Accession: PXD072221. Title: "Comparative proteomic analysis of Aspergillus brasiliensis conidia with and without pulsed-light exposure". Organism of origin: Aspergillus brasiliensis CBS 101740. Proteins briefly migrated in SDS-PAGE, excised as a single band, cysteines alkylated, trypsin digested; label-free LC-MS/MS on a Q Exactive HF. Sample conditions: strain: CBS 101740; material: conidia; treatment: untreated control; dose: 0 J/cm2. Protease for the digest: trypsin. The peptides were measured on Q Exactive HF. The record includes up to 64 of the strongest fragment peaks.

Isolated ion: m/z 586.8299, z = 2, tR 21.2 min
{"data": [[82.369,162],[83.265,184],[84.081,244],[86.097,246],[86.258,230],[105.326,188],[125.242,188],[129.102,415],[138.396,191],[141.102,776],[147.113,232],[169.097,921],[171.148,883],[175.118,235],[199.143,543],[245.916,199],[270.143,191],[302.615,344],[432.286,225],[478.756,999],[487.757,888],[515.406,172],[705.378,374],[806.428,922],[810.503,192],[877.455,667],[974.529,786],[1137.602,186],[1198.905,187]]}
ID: VVPATGSESVVK
Estimated probability: 99%
Other possibilities: -
Formula: C51H89N13O18
Protein match: Galactokinase (ASPBRDRAFT_125845, A0A1L9UJQ8)
Position in protein: 90-101
Species: Aspergillus brasiliensis
Measured neutral mass: 1171.645 Da
Stretches of unproven order: G6-E8, S9-V11
Assigned peaks:
m/z 84.081: immonium K-NH3
m/z 129.102: y1-H2O
m/z 141.102: internal-PA-CO
m/z 147.113: y1
m/z 169.097: internal-PA
m/z 171.148: a2
m/z 199.143: b2
m/z 270.143: internal-PAT
m/z 432.286: y4
m/z 478.756: y10-H2O 2+
m/z 487.757: y10 2+
m/z 705.378: y7
m/z 806.428: y8
m/z 877.455: y9
m/z 974.529: y10